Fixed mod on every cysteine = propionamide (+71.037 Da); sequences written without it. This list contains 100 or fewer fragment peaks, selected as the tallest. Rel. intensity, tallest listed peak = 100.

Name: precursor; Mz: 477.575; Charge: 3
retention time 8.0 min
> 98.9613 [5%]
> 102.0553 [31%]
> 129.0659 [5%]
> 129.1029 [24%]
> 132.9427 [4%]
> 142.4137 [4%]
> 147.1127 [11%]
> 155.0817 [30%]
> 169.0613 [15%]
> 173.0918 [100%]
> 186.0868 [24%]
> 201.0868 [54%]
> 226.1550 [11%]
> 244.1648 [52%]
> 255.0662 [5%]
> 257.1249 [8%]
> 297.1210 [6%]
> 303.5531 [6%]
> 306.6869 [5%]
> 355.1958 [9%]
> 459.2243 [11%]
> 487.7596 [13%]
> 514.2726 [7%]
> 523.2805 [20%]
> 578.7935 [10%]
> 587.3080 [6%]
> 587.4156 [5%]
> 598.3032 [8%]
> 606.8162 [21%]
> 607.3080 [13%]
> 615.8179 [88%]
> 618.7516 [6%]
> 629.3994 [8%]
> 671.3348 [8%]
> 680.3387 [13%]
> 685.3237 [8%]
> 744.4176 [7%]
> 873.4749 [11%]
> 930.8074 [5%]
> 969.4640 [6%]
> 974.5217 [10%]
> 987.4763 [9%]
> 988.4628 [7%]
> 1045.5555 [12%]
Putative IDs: {"AEGQATEDKKEPK": "near certain"}
Modified residues: none
Formula: C59H99N17O24
Matched intensity: 80%
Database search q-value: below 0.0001
Protein: SWI/SNF related, matrix associated, actin dependent regulator of chromatin subfamily c member 2 (SMARCC2, F1N4N6)
Residues: 761-773
Measured neutral mass: 1429.703 Da
Order not shown by the fragments: K9-E11
Marked peaks:
102.0553	Imm-E
129.1029	y1-H2O
147.1127	y1
173.0918	a2
186.0868	int GQ
201.0868	b2
226.1550	y2-H2O
244.1648	y2
257.1249	int GQA
306.6869	y5-NH3²⁺
355.1958	y3-H2O
487.7596	y8²⁺
514.2726	y9-H2O²⁺
523.2805	y9²⁺
578.7935	y10-NH3²⁺
587.3080	y10²⁺
606.8162	y11-H2O²⁺
607.3080	y11-NH3²⁺
615.8179	y11²⁺
629.3994	y5
671.3348	y12-H2O²⁺
680.3387	y12²⁺
744.4176	y6
873.4749	y7
974.5217	y8
1045.5555	y9

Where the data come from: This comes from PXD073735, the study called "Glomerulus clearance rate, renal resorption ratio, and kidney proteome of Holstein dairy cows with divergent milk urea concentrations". Origin (species): Bos taurus. Recorded for this sample: strain: German Holstein; material: kidney cortex and medulla; medium: total mixed ration, 15% crude protein. Enzymatic digestion was performed using trypsin. MS instrument: Q Exactive HF.